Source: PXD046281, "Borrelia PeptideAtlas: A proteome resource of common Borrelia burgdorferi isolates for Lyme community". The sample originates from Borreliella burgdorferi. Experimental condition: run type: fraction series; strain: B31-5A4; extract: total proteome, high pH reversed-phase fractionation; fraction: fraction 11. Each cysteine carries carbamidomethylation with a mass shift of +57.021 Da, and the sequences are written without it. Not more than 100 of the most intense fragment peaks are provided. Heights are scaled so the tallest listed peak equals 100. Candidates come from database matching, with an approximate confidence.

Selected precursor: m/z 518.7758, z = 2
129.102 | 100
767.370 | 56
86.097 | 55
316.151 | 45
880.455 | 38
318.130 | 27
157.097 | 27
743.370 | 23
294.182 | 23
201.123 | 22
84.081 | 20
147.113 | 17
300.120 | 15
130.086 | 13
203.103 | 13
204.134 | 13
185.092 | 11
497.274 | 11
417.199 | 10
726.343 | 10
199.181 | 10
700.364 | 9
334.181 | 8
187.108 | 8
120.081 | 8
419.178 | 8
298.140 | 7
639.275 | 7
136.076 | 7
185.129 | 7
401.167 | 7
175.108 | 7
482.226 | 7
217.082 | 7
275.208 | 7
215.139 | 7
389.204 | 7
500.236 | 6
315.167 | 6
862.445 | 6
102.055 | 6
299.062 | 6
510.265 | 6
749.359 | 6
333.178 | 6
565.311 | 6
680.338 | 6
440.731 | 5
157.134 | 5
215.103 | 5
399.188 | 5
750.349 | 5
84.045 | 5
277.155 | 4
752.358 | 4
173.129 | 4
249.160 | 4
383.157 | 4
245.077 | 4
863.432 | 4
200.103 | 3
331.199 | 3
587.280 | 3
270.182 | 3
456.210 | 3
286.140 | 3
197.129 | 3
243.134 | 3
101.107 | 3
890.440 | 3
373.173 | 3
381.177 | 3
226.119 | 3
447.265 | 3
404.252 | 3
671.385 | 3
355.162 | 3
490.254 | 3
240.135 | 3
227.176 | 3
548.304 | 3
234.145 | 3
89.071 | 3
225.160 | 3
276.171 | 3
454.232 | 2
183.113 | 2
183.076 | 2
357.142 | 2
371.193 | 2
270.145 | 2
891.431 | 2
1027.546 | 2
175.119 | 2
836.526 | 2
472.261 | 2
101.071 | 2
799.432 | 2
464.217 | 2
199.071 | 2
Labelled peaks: 147.113 is y1 +K, 294.182 is y2 +F, 565.311 is y4 +DR, 680.338 is y5 +D, 767.370 is y6 +S, 270.182 is b2 +[+42.0106]-KV, 743.370 is b6, 890.440 is b7 +F, 129.102 is y1-18, 130.086 is y1-17, 276.171 is y2-18, 277.155 is y2-17, 749.359 is y6-18, 750.349 is y6-17, 454.232 is b4-18, 726.343 is b6-17, 862.445 is a7, 510.265 is prec-17(2+), 84.081 is K-17 immonium, 101.107 is K immonium, 120.081 is F immonium, 891.431 is b7 M+1
First choice: [+42.0106]-KVSDDRFK (near certain)
Modified residues: acetylation on the N-terminus
Intensity explained: 36%
Bond coverage: 5 of 7